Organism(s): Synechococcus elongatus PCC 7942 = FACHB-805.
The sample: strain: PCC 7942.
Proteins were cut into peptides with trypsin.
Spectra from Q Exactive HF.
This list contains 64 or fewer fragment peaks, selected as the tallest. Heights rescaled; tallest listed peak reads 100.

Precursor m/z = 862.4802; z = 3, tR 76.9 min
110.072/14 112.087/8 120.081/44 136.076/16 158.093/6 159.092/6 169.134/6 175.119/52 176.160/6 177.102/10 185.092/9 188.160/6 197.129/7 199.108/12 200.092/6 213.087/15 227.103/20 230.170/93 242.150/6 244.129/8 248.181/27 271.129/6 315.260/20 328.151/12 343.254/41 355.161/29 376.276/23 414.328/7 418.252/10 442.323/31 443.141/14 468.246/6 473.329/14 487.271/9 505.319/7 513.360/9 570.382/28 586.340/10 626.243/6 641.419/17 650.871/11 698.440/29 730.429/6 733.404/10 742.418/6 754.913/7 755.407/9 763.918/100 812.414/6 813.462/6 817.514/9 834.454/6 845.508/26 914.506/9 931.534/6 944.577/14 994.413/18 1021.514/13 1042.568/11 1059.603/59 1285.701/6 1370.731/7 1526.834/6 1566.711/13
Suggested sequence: (tmt)-LVQAGFVDPEQLQTALVESRR (99%)
Modified residues: a TMT 6/10/11-plex tag on the N-terminus
Chemical formula: C111[13C]4H190N31[15N]O35
Mass error: +0.5 ppm
Explained intensity: 72%
Cleavages seen: 13 of 20
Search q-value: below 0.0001
Measured neutral mass: 2584.419 Da
Order not fixed by the main ion series: P9-E10, Q11-L12, T14-E18, S19-R20
Assignments:
y1	175.119
y3	418.252
y8	931.534
y11²⁺	650.871
y13²⁺	763.918
b1	343.254
b2	442.323
b3	570.382
b4	641.419
b5	698.440
b6	845.508
b7	944.577
b8	1059.603
b10	1285.701
b12	1526.834
y1-NH3	158.093
y6-NH3	742.418
y7-NH3	813.462
y8-NH3	914.506
y13-H2O²⁺	754.913
y13-NH3²⁺	755.407
b8-NH3	1042.568
a1	315.260
a2	414.328
a6	817.514
internal DP-CO	185.092
internal PE-CO	199.108
internal DP	213.087
internal PE	227.103
internal QL	242.150
internal PEQ	355.161
internal PEQL	468.246
Imm-R-NH3	112.087
Imm-F	120.081
whole tag	230.170